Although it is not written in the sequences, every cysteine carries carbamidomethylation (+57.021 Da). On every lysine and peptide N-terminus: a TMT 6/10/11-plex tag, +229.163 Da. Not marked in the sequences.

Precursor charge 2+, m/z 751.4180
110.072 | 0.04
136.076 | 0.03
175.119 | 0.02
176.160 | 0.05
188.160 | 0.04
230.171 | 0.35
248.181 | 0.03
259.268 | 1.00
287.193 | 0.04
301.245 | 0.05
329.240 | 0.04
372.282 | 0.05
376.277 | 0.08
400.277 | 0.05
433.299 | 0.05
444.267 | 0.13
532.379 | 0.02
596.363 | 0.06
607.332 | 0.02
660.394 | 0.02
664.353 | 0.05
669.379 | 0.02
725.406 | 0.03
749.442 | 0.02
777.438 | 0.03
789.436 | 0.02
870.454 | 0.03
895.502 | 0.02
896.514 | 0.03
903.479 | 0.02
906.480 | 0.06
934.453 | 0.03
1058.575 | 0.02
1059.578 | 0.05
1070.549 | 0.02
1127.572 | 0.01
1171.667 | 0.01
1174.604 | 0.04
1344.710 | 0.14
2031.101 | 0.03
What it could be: {"VDYGLEYGK": 0.99}
Modifications: only the fixed ones; Elemental formula: C64[13C]8H110N12[15N]2O20; Monoisotopic mass: 1500.8230 Da; Error: -1.0 ppm; Share of listed intensity explained: 36%; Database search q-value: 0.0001; Source protein: Adenine phosphoribosyltransferase (apt, O34443); Taxon: Bacillus subtilis
Identified fragments:
110.072 | 0.04 [?]
136.076 | 0.03 [imm. Y]
175.119 | 0.02 [?]
176.160 | 0.05 [?]
188.160 | 0.04 [?]
230.171 | 0.35 [whole tag]
248.181 | 0.03 [?]
259.268 | 1.00 [?]
287.193 | 0.04 [?]
301.245 | 0.05 [a1]
329.240 | 0.04 [b1]
372.282 | 0.05 [?]
376.277 | 0.08 [y1]
400.277 | 0.05 [?]
433.299 | 0.05 [y2]
444.267 | 0.13 [b2]
532.379 | 0.02 [?]
596.363 | 0.06 [y3]
607.332 | 0.02 [b3]
660.394 | 0.02 [?]
664.353 | 0.05 [b4]
669.379 | 0.02 [?]
725.406 | 0.03 [y4]
749.442 | 0.02 [a5]
777.438 | 0.03 [b5]
789.436 | 0.02 [?]
870.454 | 0.03 [?]
895.502 | 0.02 [?]
896.514 | 0.03 [?]
903.479 | 0.02 [?]
906.480 | 0.06 [b6]
934.453 | 0.03 [?]
1058.575 | 0.02 [y7]
1059.578 | 0.05 [?]
1070.549 | 0.02 [?]
1127.572 | 0.01 [?]
1171.667 | 0.01 [?]
1174.604 | 0.04 [?]
1344.710 | 0.14 [?]
2031.101 | 0.03 [?]

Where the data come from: The specimen is from Bacillus subtilis PY79. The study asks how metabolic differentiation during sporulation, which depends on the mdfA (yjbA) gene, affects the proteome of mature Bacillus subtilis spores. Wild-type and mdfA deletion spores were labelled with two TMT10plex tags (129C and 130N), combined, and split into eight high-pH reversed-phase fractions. The sample: strain: PY79; material: mature spores; extract: high pH reversed-phase peptide fraction; fraction: 3. The proteins underwent trypsin digestion. Mass spectrometer used: Orbitrap Fusion.